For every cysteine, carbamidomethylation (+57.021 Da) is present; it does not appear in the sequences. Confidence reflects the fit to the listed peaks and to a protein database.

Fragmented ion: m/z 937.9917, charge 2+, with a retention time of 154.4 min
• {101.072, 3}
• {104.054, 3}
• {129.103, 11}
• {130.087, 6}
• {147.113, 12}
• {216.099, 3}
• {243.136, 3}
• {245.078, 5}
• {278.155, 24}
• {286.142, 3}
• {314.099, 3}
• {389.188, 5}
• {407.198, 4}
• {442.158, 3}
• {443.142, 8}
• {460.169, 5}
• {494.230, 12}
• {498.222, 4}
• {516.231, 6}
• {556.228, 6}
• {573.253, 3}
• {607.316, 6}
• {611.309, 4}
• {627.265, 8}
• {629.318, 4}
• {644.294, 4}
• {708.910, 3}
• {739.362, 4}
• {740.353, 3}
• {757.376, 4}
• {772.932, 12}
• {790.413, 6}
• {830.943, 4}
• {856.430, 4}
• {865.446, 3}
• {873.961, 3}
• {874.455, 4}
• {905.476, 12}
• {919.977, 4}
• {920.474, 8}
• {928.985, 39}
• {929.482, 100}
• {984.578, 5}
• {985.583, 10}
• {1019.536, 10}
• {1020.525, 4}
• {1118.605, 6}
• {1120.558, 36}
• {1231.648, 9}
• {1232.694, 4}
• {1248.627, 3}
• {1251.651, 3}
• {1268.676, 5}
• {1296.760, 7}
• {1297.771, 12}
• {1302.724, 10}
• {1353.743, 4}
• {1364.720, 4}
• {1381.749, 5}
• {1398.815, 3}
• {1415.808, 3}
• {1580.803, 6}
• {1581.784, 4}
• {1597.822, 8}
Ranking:
- QSDELALVRQQLSEMK	0.99
Chemical formula: C78H135N23O28S | Calculated mass: 1873.9568 Da | Precursor mass error: +6.4 ppm | Share of listed intensity explained: 70% | Backbone bonds with an ion: 13 of 15 | Organism: Homo sapiens | Order taken from the database: R9-Q11
Identified fragments: a1+ 101.072 | M immonium 104.054 | y1-H2O+ 129.103 | y1-NH3+ 130.087 | y1+ 147.113 | b2+ 216.099 | internal EL 243.136 | internal DE 245.078 | y2+ 278.155 | b3-NH3+ 314.099 | y3-H2O+ 389.188 | y3+ 407.198 | b4-H2O+ 442.158 | b4-NH3+ 443.142 | b4+ 460.169 | y4+ 494.230 | b5-NH3+ 556.228 | b5+ 573.253 | y5+ 607.316 | b6-NH3+ 627.265 | b6+ 644.294 | b7-H2O+ 739.362 | b7-NH3+ 740.353 | b7+ 757.376 | y13++ 772.932 | b14-H2O++ 790.413 | y15-NH3++ 865.446 | y15++ 873.961 | y15++ 13C 874.455 | prec-H2O++ 928.985 | prec-NH3++ 929.482 | y8+ 1019.536 | y9+ 1118.605 | b11+ 1268.676 | y11+ 1302.724 | b12-NH3+ 1364.720 | b12+ 1381.749 | y12+ 1415.808 | b14-NH3+ 1580.803 | b14+ 1597.822

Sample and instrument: Sample organism: Homo sapiens. Sample details: method: Q Exactive, LC-MS/MS. The enzyme used for digestion was trypsin. For these spectra the fragmentation method was HCD.